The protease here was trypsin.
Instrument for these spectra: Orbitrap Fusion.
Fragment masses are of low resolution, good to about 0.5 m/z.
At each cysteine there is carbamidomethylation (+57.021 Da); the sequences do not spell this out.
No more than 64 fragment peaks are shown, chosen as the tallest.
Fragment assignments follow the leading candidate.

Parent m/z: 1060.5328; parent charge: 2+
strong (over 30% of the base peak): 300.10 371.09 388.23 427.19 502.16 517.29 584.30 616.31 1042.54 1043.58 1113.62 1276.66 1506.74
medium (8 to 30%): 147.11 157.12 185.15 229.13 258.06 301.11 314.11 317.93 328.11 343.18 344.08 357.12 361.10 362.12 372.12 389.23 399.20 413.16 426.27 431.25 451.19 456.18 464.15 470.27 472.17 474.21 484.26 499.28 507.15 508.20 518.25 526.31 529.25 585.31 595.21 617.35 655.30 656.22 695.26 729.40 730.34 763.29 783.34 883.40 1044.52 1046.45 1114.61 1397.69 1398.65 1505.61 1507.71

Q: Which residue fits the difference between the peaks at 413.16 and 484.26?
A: Between the peaks lies a gap of 71.10, matching alanine (A), for which the residue mass is 71.04.

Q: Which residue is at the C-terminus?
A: Lysine [K].

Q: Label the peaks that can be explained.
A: 147.11 = y1, 388.23 = y4, 517.29 = y5, 616.31 = y6, 1042.54 = y10, 1113.62 = y11, 1276.66 = y12, 1505.61 = y15, 185.15 = b2, 413.16 = b4, 484.26 = b5, 314.11 = y3-17, 499.28 = y5-18, 655.30 = b7-17, 157.12 = a2, 456.18 = a5, 729.40 = y7 or b8, 518.25 = y5 isotope, 617.35 = y6 isotope, 1043.58 = y10 isotope, 1114.61 = y11 isotope

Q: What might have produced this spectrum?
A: IAIDAMGGDYAPSEIVEGAIK
Reliability: 99%

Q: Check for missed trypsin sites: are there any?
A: No missed sites.